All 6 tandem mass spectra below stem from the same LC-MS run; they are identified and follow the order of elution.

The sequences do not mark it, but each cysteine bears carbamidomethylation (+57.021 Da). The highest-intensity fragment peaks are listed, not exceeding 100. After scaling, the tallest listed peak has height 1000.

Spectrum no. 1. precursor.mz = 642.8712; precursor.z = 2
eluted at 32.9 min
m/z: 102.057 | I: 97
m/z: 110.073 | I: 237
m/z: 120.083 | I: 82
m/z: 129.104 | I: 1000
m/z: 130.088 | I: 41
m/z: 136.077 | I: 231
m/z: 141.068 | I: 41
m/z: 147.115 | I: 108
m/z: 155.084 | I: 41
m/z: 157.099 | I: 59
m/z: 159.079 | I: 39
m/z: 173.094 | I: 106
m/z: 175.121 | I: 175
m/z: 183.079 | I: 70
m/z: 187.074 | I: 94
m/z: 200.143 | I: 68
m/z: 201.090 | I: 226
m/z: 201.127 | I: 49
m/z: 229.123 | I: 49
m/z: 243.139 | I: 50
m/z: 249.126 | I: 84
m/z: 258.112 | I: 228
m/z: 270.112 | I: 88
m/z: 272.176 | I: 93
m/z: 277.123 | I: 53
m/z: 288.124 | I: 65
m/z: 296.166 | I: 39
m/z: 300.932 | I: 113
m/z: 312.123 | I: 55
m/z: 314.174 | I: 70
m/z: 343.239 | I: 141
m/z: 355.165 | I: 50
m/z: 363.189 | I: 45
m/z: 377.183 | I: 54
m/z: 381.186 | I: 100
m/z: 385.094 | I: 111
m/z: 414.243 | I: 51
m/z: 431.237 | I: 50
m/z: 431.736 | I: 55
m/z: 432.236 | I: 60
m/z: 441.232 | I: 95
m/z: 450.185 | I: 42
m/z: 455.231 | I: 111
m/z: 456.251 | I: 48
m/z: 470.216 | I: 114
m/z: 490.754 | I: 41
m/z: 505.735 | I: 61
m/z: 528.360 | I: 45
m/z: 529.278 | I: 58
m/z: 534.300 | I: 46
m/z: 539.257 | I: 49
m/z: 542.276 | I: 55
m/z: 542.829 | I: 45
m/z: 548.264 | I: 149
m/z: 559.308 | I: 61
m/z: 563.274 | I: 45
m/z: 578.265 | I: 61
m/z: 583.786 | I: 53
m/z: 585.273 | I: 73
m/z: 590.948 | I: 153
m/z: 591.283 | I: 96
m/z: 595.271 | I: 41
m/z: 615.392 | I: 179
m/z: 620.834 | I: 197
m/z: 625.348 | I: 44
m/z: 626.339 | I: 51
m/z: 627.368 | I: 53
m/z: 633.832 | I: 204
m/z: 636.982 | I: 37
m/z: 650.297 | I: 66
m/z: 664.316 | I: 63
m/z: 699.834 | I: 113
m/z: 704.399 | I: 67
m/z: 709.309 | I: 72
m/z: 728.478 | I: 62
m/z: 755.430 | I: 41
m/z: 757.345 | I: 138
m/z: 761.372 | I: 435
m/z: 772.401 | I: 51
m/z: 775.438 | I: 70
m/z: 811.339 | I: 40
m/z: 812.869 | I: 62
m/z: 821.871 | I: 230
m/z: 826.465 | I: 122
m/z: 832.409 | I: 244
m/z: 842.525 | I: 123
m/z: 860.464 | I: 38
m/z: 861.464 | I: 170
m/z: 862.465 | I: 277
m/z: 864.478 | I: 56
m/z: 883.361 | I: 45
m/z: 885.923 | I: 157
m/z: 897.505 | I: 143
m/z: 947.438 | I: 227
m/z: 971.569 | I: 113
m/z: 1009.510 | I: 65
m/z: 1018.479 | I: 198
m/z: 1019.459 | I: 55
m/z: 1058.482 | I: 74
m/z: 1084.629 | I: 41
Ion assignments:
mz,ion
147.12,y1+
343.24,y3+
528.36,y5+
615.39,y6+
728.48,y7+
842.53,y8+
971.57,y9+
542.83,y10++
201.09,b2+
314.17,b3+
129.10,y1-H2O+
130.09,y1-NH3+
183.08,b2-H2O+
296.17,b3-H2O+
539.26,b5-H2O+
102.06,a1+
173.09,a2+
Peptide call: EALENISGKPVK
How sure: 0.99
Precursor error: +15.0 ppm
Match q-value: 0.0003
Taxon: Carnobacterium maltaromaticum
Stretches of unproven order: E1-A2, G8-K9, P10-V11
Looks chimeric with: GVKEDVGSHADAPTLCDR, 3+, precursor 642.98. Ions: b2+ 157.10, y1+ 175.12, b4+ 414.24, y3+ 450.19, y5+ 664.32, y6+ 761.37, y7+ 832.41, y8+ 947.44, y9+ 1018.48

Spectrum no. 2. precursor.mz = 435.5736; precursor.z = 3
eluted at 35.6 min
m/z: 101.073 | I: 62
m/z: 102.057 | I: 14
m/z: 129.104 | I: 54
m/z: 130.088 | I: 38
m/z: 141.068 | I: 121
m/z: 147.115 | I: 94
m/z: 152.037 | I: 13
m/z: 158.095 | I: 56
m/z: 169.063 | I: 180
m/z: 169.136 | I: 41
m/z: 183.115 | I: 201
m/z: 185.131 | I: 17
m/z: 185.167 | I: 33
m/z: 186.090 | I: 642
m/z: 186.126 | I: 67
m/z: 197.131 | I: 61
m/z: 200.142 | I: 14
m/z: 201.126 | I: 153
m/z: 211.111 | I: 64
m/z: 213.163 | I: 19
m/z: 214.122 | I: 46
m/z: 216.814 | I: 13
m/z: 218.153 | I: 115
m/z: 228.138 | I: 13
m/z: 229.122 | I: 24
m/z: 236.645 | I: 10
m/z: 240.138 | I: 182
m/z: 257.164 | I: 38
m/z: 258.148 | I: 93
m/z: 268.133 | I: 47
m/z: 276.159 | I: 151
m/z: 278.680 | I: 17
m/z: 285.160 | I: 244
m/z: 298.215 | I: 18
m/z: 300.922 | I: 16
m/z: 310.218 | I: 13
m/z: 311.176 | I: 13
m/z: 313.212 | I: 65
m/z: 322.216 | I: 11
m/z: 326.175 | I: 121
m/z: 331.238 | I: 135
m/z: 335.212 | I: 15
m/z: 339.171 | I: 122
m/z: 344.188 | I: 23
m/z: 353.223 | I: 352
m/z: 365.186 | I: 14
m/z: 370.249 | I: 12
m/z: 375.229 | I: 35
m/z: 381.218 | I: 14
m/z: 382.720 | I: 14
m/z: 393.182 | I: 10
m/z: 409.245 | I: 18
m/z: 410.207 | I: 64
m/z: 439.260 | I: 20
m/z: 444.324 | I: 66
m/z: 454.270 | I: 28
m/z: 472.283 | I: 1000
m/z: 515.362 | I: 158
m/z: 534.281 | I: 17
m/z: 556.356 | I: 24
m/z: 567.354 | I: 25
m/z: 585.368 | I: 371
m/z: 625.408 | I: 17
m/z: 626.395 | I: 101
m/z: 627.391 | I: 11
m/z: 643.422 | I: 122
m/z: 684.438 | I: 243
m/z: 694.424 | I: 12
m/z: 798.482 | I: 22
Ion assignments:
mz,ion
147.12,y1+
375.23,y3+
472.28,y4+
236.65,y4++
585.37,y5+
129.10,y1-H2O+
130.09,y1-NH3+
454.27,y4-H2O+
567.35,y5-H2O+
326.18,int. LPD
439.26,int. ILPD
101.07,imm Q
102.06,imm E
Peptide call: WYQEILPDLK
How sure: 0.90
Precursor error: +13.6 ppm
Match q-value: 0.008
Taxon: Carnobacterium maltaromaticum
Stretches of unproven order: W1-I5, D8-L9

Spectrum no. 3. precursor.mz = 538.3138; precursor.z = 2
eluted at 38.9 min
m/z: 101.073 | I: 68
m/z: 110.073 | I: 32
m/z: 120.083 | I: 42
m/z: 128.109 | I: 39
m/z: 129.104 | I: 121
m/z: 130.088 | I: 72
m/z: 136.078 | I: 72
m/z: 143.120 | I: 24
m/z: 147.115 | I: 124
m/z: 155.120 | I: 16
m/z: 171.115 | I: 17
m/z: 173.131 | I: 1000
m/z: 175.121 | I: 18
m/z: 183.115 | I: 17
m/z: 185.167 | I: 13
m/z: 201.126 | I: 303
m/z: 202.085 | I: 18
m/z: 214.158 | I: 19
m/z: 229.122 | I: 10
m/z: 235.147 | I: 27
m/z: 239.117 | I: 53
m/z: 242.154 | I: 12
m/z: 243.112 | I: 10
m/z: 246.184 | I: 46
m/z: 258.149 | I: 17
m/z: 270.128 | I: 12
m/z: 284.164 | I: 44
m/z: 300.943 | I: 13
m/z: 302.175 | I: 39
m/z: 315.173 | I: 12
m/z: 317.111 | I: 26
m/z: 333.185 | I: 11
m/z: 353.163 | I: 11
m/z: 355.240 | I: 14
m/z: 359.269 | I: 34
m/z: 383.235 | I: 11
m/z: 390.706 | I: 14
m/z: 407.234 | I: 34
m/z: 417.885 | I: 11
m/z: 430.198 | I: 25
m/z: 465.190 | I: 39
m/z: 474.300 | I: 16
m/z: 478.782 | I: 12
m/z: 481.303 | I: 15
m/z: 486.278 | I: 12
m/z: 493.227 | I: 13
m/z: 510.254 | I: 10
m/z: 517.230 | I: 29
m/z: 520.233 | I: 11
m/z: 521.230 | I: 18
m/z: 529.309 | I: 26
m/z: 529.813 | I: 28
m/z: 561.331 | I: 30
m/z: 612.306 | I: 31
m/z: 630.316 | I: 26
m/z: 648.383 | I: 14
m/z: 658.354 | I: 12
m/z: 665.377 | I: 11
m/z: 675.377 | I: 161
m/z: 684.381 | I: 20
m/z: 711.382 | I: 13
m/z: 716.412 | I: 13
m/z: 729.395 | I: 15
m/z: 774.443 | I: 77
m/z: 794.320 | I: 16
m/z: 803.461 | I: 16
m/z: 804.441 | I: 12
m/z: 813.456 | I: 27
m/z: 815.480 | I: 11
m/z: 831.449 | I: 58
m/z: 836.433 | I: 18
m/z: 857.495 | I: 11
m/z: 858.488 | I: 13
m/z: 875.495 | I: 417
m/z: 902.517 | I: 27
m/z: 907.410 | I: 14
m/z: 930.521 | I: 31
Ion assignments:
mz,ion
147.12,y1+
246.18,y2+
359.27,y3+
474.30,y4+
561.33,y5+
675.38,y6+
774.44,y7+
875.50,y8+
201.13,b2+
302.18,b3+
129.10,y1-H2O+
130.09,y1-NH3+
658.35,y6-NH3+
478.78,y9-H2O++
183.12,b2-H2O+
284.16,b3-H2O+
383.24,b4-H2O+
173.13,a2+
529.31,parent-H2O++
202.09,int. NS
229.12,int. DL
315.17,int. TVN
317.11,int. NSD
430.20,int. NSDL
529.81,parent-H2O++ 13C
Peptide call: TVTVNSDLVK
How sure: 0.90
Precursor error: +19.5 ppm
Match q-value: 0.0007
Taxon: Carnobacterium maltaromaticum
Stretches of unproven order: T1-V2

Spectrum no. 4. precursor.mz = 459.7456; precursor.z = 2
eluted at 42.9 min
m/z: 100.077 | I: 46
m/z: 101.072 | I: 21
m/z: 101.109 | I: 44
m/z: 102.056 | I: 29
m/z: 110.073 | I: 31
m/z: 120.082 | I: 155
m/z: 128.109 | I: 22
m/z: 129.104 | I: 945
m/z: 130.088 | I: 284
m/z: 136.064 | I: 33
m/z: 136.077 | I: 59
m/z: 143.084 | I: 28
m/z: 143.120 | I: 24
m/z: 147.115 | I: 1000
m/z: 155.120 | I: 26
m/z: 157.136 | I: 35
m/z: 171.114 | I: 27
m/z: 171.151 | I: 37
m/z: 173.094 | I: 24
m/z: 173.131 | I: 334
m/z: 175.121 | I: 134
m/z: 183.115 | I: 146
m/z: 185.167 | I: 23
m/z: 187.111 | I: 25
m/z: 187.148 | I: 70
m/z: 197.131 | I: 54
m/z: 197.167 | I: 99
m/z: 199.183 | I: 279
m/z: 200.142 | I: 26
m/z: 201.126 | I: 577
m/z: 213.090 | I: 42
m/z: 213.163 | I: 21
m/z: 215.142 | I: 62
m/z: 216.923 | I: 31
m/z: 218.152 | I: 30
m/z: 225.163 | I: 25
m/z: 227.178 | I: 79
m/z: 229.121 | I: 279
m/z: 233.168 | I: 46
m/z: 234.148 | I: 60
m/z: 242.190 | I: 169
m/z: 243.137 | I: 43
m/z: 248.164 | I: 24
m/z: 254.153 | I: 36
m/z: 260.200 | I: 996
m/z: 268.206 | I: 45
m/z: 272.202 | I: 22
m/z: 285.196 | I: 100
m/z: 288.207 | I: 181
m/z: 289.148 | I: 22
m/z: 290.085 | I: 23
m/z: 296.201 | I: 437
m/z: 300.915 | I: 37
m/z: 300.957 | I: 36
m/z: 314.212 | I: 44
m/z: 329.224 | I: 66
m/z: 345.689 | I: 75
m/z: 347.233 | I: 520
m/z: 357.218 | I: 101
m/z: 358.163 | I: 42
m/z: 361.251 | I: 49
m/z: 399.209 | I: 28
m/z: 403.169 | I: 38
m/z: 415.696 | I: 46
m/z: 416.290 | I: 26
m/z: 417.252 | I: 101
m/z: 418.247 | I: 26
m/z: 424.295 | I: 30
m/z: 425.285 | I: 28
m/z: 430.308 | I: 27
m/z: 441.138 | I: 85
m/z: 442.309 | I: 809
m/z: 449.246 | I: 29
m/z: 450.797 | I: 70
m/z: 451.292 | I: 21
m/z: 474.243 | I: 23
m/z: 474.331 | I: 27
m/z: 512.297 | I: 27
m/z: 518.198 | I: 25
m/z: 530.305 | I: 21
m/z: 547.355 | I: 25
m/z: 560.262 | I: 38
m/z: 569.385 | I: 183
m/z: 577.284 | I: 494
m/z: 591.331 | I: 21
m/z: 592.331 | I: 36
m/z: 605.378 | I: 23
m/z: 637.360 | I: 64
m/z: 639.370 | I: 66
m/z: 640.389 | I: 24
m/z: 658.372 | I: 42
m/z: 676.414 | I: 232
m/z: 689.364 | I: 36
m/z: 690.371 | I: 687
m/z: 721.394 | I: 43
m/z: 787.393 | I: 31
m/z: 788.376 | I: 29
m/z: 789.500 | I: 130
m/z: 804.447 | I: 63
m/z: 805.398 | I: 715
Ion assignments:
mz,ion
175.12,y1+
288.21,y2+
417.25,y3+
577.28,y4+
289.15,y4++
690.37,y5+
345.69,y5++
805.40,y6+
229.12,b2+
560.26,y4-NH3+
787.39,y6-H2O+
788.38,y6-NH3+
201.13,a2+
314.21,a3+
403.17,int. ICE
518.20,int. DICE
102.06,imm E
Peptide call: IDICEIR
How sure: 0.99
Precursor error: +13.7 ppm
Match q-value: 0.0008
Taxon: Carnobacterium maltaromaticum
Stretches of unproven order: none

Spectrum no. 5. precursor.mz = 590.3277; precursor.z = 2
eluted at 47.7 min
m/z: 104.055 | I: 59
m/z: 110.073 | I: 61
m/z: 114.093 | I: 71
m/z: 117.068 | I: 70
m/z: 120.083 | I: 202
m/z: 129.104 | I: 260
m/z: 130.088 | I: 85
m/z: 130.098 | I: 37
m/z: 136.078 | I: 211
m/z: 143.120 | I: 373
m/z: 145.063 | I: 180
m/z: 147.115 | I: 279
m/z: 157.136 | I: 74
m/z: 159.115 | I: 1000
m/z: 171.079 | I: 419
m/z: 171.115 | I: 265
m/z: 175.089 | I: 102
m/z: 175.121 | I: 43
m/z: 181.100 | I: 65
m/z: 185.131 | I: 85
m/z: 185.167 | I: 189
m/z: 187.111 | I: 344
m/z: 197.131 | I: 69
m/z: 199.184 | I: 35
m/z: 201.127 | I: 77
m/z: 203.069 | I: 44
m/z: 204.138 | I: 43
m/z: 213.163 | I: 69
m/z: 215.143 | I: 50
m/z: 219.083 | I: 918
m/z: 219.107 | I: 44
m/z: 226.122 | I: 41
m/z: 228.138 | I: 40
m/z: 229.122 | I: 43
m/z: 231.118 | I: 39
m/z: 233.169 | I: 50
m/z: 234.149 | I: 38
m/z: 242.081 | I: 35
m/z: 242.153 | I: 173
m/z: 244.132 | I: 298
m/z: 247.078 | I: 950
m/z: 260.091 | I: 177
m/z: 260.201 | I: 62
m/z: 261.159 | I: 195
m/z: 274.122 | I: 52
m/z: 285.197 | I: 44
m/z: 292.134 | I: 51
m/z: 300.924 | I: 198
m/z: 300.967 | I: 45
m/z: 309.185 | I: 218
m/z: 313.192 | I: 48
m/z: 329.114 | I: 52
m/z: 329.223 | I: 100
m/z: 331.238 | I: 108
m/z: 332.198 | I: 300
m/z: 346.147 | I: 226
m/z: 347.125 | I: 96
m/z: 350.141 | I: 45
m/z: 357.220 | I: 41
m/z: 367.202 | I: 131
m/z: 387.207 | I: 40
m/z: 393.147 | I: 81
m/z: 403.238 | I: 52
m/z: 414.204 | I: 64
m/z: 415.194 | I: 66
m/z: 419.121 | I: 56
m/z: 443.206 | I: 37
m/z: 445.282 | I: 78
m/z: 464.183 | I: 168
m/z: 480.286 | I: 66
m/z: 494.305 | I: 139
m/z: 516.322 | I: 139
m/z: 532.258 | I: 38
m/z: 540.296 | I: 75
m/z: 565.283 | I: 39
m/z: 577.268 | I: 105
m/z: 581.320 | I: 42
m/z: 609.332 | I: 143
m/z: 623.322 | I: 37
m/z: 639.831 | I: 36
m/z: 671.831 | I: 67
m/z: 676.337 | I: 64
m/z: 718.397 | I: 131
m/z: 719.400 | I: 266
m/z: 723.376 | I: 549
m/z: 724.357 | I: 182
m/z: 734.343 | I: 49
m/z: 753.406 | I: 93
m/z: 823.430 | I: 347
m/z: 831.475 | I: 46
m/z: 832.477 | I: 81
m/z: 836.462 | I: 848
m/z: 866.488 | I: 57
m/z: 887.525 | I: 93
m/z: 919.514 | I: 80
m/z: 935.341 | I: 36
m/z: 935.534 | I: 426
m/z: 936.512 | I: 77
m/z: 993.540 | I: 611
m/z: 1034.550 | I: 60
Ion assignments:
mz,ion
147.12,y1+
367.20,y3+
480.29,y4+
609.33,y5+
724.36,y6+
823.43,y7+
936.51,y8+
993.54,y9+
187.11,b2+
244.13,b3+
357.22,b4+
129.10,y1-H2O+
130.09,y1-NH3+
226.12,b3-H2O+
159.12,a2+
329.22,a4+
581.32,parent-H2O++
136.08,imm Y
Peptide call: SVGLVDEIGYK
How sure: 0.99
Precursor error: +19.1 ppm
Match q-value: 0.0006
Taxon: Carnobacterium maltaromaticum
Stretches of unproven order: S1-V2, G9-Y10
Looks chimeric with: DMVINDYAIK, 2+, precursor 591.31. Ions: b2+ 247.08, y2+ 260.20, y3+ 331.24, b3+ 346.15, y4+ 494.31, y6+ 723.38, y7+ 836.46, y8+ 935.53

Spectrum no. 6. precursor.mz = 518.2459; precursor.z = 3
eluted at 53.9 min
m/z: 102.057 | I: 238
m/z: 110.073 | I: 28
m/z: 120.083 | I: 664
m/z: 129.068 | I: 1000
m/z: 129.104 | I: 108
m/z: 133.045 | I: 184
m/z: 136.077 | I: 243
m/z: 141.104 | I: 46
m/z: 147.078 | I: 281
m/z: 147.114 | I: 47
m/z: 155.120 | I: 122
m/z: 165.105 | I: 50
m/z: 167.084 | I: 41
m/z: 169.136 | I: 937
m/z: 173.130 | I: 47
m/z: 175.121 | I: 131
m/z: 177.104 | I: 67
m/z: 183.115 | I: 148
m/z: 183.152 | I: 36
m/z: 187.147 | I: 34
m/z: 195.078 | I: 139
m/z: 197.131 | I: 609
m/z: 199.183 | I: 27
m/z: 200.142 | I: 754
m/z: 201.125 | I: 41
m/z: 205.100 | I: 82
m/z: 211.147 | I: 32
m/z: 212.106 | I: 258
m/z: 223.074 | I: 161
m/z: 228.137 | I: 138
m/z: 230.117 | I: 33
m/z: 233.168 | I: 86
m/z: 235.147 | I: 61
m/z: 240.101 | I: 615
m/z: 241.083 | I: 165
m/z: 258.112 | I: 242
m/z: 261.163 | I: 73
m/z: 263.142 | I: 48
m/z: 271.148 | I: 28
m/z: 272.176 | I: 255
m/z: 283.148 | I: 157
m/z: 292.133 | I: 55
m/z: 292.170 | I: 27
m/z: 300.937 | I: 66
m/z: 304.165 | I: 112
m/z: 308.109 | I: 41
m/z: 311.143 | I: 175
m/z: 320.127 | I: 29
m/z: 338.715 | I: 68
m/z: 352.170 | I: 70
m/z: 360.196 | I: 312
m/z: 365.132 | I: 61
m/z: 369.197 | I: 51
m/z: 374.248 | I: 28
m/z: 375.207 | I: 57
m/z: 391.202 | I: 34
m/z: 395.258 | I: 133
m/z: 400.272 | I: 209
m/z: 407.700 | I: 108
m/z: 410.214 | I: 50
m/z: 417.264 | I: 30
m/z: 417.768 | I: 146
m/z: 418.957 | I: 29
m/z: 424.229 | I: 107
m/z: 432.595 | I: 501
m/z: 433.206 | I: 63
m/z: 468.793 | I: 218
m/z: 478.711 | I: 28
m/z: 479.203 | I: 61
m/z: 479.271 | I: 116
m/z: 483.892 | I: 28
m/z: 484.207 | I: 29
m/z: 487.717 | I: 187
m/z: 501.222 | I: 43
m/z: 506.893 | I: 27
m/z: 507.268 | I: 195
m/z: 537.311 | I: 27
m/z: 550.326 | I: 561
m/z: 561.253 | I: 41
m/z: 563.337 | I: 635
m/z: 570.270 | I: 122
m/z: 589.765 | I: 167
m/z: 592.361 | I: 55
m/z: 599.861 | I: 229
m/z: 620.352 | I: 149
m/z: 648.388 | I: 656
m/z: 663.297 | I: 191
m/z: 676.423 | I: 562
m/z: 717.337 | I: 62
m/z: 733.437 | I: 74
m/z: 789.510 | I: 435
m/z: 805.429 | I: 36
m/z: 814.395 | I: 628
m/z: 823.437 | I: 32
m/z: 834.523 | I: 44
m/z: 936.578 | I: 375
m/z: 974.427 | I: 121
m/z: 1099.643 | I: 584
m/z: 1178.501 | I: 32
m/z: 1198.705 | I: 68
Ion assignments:
mz,ion
175.12,y1+
304.17,y2+
433.21,y3+
570.27,y4+
717.34,y5+
814.40,y6+
407.70,y6++
974.43,y7+
487.72,y7++
561.25,y8++
589.77,y9++
663.30,y10++
228.14,b2+
375.21,b3+
478.71,y7-H2O++
479.20,y7-NH3++
200.14,a2+
352.17,int. FGF
365.13,int. GFC
102.06,imm E
110.07,imm H
120.08,imm F
133.05,imm C(cam)
Peptide call: NLFGFCPFHEER
How sure: 0.99
Precursor error: +14.8 ppm
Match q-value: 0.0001
Taxon: Carnobacterium maltaromaticum
Stretches of unproven order: N1-L2
Looks chimeric with: EQPVYFLLYKPR, 3+, precursor 518.30. Ions: b2+ 258.11, y2+ 272.18, y3+ 400.27, y4+ 563.34, y5+ 676.42, y6+ 789.51, y7+ 936.58, y8+ 1099.64, y9+ 1198.71

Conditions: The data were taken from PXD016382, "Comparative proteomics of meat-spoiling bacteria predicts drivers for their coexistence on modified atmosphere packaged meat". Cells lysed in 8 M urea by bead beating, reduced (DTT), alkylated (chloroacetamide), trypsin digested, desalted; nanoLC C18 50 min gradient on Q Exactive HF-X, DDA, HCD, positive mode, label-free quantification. Sample conditions: material: bacterial cells; medium: meat simulation medium; time: exponential growth phase. Proteolytic enzyme: trypsin. Instrument: Q Exactive HF-X, HCD.